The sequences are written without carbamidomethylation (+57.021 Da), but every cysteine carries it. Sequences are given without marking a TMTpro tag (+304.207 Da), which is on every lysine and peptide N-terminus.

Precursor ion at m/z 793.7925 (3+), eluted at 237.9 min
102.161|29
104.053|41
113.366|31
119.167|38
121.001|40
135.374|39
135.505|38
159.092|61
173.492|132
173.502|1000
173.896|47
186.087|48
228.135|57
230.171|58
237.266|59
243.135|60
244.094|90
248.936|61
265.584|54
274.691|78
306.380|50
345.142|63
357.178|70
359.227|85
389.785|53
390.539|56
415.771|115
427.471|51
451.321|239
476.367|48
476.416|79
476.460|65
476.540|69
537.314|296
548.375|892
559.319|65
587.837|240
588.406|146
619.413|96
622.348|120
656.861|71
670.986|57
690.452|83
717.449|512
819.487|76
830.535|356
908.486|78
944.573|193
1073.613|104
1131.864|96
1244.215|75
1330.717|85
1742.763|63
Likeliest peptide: GILEINETSSVLEAAPK
Certainty: near certain
Calculated monoisotopic mass: 2378.3554 Da
Mass error: +0.1 ppm
Share of listed intensity explained: 47%
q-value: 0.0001
Observed mass: 2378.356 Da
Residues whose order the peaks leave open: G1-L3, T8-L12
Annotated peaks: 451.321 [y1+], 548.375 [y2+], 274.691 [y2++], 619.413 [y3+], 690.452 [y4+], 819.487 [y5+], 588.406 [b3+], 717.449 [b4+], 830.535 [b5+], 944.573 [b6+], 1073.613 [b7+], 1330.717 [b10-H2O+], 228.135 [IN internal], 243.135 [LE internal], 244.094 [NE internal], 345.142 [NET internal], 357.178 [EIN internal]

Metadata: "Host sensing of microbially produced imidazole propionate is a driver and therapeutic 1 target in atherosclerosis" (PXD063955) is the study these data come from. The material is from Mus musculus. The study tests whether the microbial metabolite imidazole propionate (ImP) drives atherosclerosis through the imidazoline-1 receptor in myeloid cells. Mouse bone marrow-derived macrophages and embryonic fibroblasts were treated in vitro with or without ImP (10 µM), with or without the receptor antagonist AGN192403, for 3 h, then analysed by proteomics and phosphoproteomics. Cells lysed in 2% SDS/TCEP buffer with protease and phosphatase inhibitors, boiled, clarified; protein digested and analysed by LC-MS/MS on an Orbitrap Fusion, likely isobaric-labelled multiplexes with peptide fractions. Enzymatic digestion was performed using trypsin. MS instrument: Orbitrap Fusion | fragmentation: HCD.